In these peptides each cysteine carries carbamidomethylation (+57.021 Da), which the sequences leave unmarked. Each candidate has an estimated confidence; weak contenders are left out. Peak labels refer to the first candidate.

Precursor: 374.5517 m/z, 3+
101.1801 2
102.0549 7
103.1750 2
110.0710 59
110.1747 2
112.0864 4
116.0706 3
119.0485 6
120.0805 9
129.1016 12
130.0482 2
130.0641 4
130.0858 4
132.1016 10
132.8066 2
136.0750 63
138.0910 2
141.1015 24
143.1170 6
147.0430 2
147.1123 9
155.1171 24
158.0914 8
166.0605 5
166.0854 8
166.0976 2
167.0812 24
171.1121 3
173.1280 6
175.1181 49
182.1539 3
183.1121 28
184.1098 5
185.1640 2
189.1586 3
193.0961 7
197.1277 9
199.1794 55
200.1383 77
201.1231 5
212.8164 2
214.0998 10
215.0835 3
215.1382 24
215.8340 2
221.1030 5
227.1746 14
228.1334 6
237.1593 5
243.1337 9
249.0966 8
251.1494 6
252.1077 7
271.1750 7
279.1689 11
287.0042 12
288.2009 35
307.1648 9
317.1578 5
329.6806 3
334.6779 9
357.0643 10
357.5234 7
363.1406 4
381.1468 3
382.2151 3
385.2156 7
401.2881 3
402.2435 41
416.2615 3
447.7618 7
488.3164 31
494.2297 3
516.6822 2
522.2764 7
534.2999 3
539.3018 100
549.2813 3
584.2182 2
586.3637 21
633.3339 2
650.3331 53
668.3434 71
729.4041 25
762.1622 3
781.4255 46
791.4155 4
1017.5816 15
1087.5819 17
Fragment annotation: y1 175.1181; y2 288.2009; y3 402.2435; y4 539.3018; y5 668.3434; y5++ 334.6779; y6 781.4255; y7++ 447.7618; b2 228.1334; y1-NH3 158.0914; y2-NH3 271.1750; y3-NH3 385.2156; y4-NH3 522.2764; y5-H2O 650.3331; y6-H2O++ 382.2151; a2 200.1383; int IL-CO 199.1794; int IE-CO 215.1382; int IL 227.1746; int IE 243.1337; int HN 252.1077; int EHN-H2O 363.1406; int EHN 381.1468; int IEHN 494.2297; imm. E 102.0549; imm. H 110.0710; imm. R-NH3 112.0864
Matches:
1. NILIEHNLR	99%
Molecular formula: C49H84N16O14; Monoisotopic mass: 1120.6353 Da; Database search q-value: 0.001; Stretches of unproven order: N1-I2

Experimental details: Proteins were cut into peptides with trypsin. Instrument = Q Exactive. Note that fragments of known charge are reported as if singly charged.